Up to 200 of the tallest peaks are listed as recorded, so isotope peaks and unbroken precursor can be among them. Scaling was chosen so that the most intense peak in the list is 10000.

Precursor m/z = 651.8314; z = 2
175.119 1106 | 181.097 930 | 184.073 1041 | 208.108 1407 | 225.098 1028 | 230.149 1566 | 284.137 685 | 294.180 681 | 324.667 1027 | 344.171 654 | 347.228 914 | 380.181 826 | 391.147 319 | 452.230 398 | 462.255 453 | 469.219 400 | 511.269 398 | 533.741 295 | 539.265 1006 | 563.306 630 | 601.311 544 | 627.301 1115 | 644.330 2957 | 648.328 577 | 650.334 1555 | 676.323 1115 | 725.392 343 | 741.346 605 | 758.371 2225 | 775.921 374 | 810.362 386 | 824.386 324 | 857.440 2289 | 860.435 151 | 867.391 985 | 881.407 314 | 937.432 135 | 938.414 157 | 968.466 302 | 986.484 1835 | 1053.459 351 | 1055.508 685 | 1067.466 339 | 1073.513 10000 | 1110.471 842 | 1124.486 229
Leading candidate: TKSEVNPWWR (0.99)
Chemical formula: C60H87N17O16; Error: -2.6 ppm; Intensity explained: 57%; Bond coverage: 7 of 9; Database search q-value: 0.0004; Protein: Uncharacterized protein isoform X1 (LOC106605344, A0A1S3RWS0); Species: Salmo salar
Interpreted peaks:
m/z 1073.513: y8
m/z 644.330: y4
m/z 857.440: y6
m/z 758.371: y5
m/z 986.484: y7
m/z 230.149: b2
m/z 627.301: y4-NH3
m/z 175.119: y1
m/z 284.137: int(PW)
m/z 1055.508: y8-H2O
m/z 344.171: y2-NH3
m/z 741.346: y5-NH3
m/z 601.311: y9++
m/z 968.466: y7-H2O

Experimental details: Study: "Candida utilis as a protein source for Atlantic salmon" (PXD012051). Sample species: Salmo salar. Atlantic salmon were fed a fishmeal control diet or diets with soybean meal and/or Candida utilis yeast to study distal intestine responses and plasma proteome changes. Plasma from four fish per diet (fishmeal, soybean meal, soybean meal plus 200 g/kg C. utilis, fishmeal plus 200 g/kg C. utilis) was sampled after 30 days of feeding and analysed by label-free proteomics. The sample: material: blood plasma. Proteolysis: trypsin. These spectra were measured on Q Exactive.